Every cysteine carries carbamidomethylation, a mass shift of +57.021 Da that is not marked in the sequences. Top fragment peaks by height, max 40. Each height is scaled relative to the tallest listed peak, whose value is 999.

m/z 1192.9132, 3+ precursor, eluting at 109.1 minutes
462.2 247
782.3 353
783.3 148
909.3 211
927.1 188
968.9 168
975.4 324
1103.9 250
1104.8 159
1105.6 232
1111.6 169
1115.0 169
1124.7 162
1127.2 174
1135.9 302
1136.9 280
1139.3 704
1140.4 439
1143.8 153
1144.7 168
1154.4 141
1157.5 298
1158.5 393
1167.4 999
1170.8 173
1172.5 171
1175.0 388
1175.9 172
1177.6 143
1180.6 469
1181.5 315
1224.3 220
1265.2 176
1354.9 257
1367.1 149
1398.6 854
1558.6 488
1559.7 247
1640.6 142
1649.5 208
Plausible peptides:
#1 SPVSAIQVSPNNM[Oxidation]EAVSAGTDGSCIIWDLVSLSR, 60%
Identified fragments: 462.2 y(4)+; 782.3 b(8)+; 783.3 b(8)+ 13C; 968.9 y(18)++; 975.4 y(8)+; 1177.6 b(12)-NH3+; 1354.9 y(25)++; 1398.6 y(26)++; 1558.6 b(30)++; 1640.6 b(16)+; 1649.5 b(32)-H2O++

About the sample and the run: Sample origin: Pieris rapae rapae. Sample details: health: wild-caught adult male. The peptides result from digestion with trypsin. The peptide ions were fragmented by CID; the mass spectrometer was Orbitrap Fusion Lumos. Fragment masses are of low resolution, good to about 0.5 m/z.